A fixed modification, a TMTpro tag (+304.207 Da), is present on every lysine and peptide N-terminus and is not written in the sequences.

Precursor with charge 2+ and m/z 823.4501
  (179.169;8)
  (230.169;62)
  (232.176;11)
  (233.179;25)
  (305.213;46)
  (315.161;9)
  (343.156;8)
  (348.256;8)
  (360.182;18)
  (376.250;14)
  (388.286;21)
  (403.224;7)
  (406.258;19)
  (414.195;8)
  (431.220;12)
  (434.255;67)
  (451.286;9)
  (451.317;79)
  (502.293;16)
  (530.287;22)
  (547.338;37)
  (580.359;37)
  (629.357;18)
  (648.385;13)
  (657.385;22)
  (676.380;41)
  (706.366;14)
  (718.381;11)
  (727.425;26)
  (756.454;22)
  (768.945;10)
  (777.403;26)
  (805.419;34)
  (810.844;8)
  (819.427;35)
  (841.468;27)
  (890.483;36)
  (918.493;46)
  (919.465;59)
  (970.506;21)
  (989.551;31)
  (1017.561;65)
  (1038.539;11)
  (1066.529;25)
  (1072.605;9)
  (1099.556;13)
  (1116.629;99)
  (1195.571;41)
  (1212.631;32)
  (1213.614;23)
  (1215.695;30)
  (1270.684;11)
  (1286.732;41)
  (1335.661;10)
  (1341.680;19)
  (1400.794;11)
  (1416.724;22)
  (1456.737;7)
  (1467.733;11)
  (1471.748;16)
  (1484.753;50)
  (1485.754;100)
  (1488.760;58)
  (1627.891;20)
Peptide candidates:
1) ELEENFEK (secure, 99%)
Modified residues: only the fixed ones
Elemental formula: C61[13C]14H118N12[15N]4O24
Bonds covered: 7 of 7
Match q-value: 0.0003
Protein match: Microtubule-associated tumor suppressor candidate 2 homolog (Mtus2, Q3UHD3)
Location: 1164-1171
Organism: Mus musculus
Neutral mass: 1644.886 Da
Order not shown by the fragments: none
Peak identities: {"305.213": "whole tag", "406.258": "a1", "434.255": "b1", "451.317": "y1", "547.338": "b2", "580.359": "y2", "648.385": "a3", "676.380": "b3", "727.425": "y3", "805.419": "b4", "841.468": "y4", "919.465": "b5", "970.506": "y5", "1038.539": "a6", "1066.529": "b6", "1099.556": "y6", "1195.571": "b7", "1212.631": "y7"}

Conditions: Sample organism: Mus musculus. Enzyme used for proteolysis: trypsin. MS instrument: Orbitrap Fusion Lumos.